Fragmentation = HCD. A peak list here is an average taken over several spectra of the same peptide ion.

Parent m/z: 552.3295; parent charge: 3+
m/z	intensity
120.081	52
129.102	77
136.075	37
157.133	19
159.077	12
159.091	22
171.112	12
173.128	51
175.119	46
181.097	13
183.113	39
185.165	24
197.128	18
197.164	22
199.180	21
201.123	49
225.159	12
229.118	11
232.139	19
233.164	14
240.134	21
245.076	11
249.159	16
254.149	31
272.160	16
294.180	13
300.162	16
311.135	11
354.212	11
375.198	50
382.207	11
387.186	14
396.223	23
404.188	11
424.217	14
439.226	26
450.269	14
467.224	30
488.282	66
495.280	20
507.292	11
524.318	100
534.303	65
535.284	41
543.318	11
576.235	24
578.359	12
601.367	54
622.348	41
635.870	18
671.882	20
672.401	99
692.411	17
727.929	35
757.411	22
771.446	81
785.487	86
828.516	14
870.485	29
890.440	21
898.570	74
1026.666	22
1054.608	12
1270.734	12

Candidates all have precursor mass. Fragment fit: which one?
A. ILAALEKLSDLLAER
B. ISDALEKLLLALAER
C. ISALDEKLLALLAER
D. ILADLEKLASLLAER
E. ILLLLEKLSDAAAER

C fits best.

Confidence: 99%
Fragment annotation: 175.119 (y1 +R), 375.198 (y3 +AE), 488.282 (y4 +L), 601.367 (y5 +L), 672.401 (y6 +A), 785.487 (y7 +L), 898.570 (y8 +L), 1026.666 (y9 +K), 578.359 (y10²⁺ +E), 1270.734 (y11 +D), 635.870 (y11²⁺), 692.411 (y12²⁺ +L), 727.929 (y13²⁺ +A), 771.446 (y14²⁺ +S), 201.123 (b2 +IS), 272.160 (b3 +A), 757.411 (b7), 870.485 (b8 +L), 1054.608 (b10 +LA), 183.113 (b2-H2O), 254.149 (b3-H2O), 173.128 (a2), 159.077 (SA internal), 229.118 (LD internal), 245.076 (DE internal), 387.186 (SALD internal)